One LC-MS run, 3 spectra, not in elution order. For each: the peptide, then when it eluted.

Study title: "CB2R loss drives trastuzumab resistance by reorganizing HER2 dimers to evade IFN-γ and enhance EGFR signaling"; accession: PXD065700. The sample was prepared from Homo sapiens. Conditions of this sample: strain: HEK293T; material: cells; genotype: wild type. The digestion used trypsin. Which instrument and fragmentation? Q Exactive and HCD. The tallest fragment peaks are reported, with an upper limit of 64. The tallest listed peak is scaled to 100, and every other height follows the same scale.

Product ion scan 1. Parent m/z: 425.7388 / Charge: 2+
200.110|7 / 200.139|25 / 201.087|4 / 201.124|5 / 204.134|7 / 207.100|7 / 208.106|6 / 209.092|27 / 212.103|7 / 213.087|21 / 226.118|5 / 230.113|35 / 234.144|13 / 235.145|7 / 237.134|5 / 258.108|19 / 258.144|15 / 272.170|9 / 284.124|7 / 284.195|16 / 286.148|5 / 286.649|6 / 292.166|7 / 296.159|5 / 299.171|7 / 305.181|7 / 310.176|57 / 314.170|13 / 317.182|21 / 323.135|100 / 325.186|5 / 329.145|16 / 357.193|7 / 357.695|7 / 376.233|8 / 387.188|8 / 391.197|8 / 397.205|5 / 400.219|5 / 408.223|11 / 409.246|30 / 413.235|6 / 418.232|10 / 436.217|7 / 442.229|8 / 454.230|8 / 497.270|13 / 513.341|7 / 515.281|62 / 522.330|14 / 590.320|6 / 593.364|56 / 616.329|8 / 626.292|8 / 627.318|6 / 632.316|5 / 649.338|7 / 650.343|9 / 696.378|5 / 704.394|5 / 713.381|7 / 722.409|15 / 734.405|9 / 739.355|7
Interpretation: (cam)-AEAIVYK 85%
Annotation: 310.176 -> y2; 409.246 -> y3; 522.330 -> y4; 593.364 -> y5; 722.409 -> y6; 258.108 -> b2; 329.145 -> b3; 442.229 -> b4; 292.166 -> y2-H2O; 704.394 -> y6-H2O; 230.113 -> a2; 284.195 -> internal AIV; 296.159 -> internal EAI-H2O; 314.170 -> internal EAI
tR = 26.7 min

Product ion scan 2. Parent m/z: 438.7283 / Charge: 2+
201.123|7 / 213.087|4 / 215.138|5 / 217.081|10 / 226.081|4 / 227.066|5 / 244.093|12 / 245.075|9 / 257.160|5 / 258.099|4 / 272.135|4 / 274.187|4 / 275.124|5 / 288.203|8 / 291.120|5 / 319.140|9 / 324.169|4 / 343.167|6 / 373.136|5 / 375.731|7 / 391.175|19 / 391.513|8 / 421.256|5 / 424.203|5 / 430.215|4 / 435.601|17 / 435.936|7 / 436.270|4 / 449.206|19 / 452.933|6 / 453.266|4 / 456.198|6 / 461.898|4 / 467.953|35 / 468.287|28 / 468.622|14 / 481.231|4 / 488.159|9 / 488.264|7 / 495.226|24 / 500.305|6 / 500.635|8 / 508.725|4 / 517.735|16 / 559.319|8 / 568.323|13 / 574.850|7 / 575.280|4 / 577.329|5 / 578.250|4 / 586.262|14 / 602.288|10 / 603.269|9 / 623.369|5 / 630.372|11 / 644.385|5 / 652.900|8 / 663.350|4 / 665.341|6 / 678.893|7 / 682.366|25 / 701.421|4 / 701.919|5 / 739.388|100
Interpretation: HGNFFVR 99%
Annotation: 274.187 -> y2; 421.256 -> y3; 568.323 -> y4; 682.366 -> y5; 739.388 -> y6; 456.198 -> b4; 603.269 -> b5; 257.160 -> y2-NH3; 665.341 -> y5-NH3; 291.120 -> b3-H2O; 430.215 -> parent-NH3²⁺; 319.140 -> internal GNF
tR = 29.3 min

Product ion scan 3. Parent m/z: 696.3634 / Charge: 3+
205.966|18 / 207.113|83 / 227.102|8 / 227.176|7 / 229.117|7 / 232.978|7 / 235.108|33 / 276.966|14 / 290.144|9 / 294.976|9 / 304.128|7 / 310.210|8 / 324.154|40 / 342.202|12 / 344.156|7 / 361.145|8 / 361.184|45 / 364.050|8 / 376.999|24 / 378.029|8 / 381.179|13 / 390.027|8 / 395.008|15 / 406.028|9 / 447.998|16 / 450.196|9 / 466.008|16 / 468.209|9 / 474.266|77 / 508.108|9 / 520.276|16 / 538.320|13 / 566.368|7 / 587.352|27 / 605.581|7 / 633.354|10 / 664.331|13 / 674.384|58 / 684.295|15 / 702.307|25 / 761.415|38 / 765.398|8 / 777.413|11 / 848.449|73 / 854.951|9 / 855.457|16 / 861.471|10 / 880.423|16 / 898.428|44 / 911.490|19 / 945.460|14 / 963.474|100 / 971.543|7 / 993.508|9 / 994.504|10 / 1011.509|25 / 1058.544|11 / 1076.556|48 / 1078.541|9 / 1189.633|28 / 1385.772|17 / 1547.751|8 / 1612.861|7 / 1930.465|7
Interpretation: SFSGPPEPVLLDSSSILADR 99%
Annotation: 290.144 -> y2; 361.184 -> y3; 474.266 -> y4; 587.352 -> y5; 674.384 -> y6; 761.415 -> y7; 848.449 -> y8; 963.474 -> y9; 1076.556 -> y10; 1189.633 -> y11; 1385.772 -> y13; 854.951 -> y16²⁺; 235.108 -> b2; 702.307 -> b7; 898.428 -> b9; 1011.509 -> b10; 344.156 -> y3-NH3; 945.460 -> y9-H2O; 1058.544 -> y10-H2O; 304.128 -> b3-H2O; 361.145 -> b4-H2O; 684.295 -> b7-H2O; 880.423 -> b9-H2O; 993.508 -> b10-H2O; 207.113 -> a2; 227.102 -> internal PE; 227.176 -> internal LL; 229.117 -> internal LD; 310.210 -> internal PVL; 324.154 -> internal PPE; 342.202 -> internal LLD; 381.179 -> internal GPPE; 520.276 -> internal PPEPV; 538.320 -> internal PVLLD; 855.457 -> y16²⁺+i; 994.504 -> b10-H2O+i
tR = 71.9 min